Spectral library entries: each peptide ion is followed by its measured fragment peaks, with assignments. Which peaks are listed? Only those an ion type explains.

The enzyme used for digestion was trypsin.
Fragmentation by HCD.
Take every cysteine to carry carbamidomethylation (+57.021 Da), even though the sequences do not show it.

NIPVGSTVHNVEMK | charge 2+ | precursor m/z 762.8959
(110.072,4) <imm. H>
(129.102,6) <y1-H2O>
(130.086,4) <y1-NH3>
(147.113,8) <y1>
(169.133,27) <internal PV-CO>
(197.128,11) <internal PV>
(200.139,62) <a2>
(228.134,14) <b2>
(254.150,5) <internal PVG>
(278.153,10) <y2>
(407.193,3) <y3>
(480.220,3) <internal HNVE>
(551.272,8) <y10^2+>
(600.806,4) <y11^2+>
(620.307,5) <y5>
(640.328,4) <y12-H2O^2+>
(649.332,100) <y12^2+>
(757.365,12) <y6>
(856.433,5) <y7>
(957.480,4) <y8>
(1044.517,4) <y9>
(1101.536,20) <y10>
(1200.601,6) <y11>
(1297.657,30) <y12>
Reliability: 99%

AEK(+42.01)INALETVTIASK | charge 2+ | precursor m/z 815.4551
(126.092,61) <imm. K(ac)-NH3>
(129.102,8) <y1-H2O>
(143.118,10) <imm. K(ac)>
(173.092,7) <a2>
(201.087,9) <b2>
(234.145,10) <y2>
(256.202,19) <internal K(+42.01)I-CO>
(282.144,7) <internal EK(+42.01)-H2O>
(284.196,8) <internal K(+42.01)I>
(299.172,7) <internal INA>
(300.154,8) <internal EK(+42.01)>
(305.182,24) <y3>
(353.182,14) <b3-H2O>
(371.192,100) <b3>
(418.266,11) <y4>
(484.277,16) <b4>
(519.314,21) <y5>
(669.357,11) <b6>
(715.416,9) <y13^2+>
(719.430,15) <y7>
(848.472,27) <y8>
(961.558,29) <y9>
(1032.593,20) <y10>
(1146.636,61) <y11>
(1259.722,28) <y12>
Reliability: 90%